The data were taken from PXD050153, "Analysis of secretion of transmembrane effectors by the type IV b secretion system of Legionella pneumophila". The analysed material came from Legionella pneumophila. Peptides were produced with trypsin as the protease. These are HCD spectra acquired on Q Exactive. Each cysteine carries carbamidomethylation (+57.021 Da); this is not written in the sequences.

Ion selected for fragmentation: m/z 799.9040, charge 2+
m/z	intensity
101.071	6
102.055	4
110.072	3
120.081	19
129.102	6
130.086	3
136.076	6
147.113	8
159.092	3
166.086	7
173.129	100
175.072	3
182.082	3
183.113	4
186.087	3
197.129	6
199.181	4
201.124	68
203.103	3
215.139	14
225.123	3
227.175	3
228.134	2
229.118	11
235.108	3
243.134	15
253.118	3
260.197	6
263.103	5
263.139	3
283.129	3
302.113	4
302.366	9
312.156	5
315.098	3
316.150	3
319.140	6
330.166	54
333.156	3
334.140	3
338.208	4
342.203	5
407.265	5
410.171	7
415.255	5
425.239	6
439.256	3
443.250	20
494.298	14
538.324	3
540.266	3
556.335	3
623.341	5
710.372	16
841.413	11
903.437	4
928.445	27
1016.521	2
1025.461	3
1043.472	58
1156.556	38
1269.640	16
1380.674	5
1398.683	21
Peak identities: 147.11 = y1 | 260.20 = y2 | 407.27 = y3 | 494.30 = y4 | 623.34 = y5 | 710.37 = y6 | 841.41 = y7 | 928.45 = y8 | 1043.47 = y9 | 1156.56 = y10 | 1269.64 = y11 | 1398.68 = y12 | 201.12 = b2 | 330.17 = b3 | 443.25 = b4 | 556.34 = b5 | 129.10 = y1-H2O | 130.09 = y1-NH3 | 1025.46 = y9-H2O | 1380.67 = y12-H2O | 183.11 = b2-H2O | 312.16 = b3-H2O | 425.24 = b4-H2O | 538.32 = b5-H2O | 173.13 = a2 | 415.26 = a4 | 199.18 = internal-LL-CO | 215.14 = internal-EL-CO | 225.12 = internal-EL-H2O | 227.18 = internal-LL | 229.12 = internal-VE | 235.11 = internal-SF | 243.13 = internal-EL | 316.15 = internal-LDS | 342.20 = internal-VEL | 102.06 = Imm-E | 120.08 = Imm-F
Proposed sequence: TVELLDSMSESFLK
Confidence: 0.99
PTMs: none
Mass error: +1.6 ppm
Bonds covered: 12 of 13
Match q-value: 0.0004
Measured neutral mass: 1597.793 Da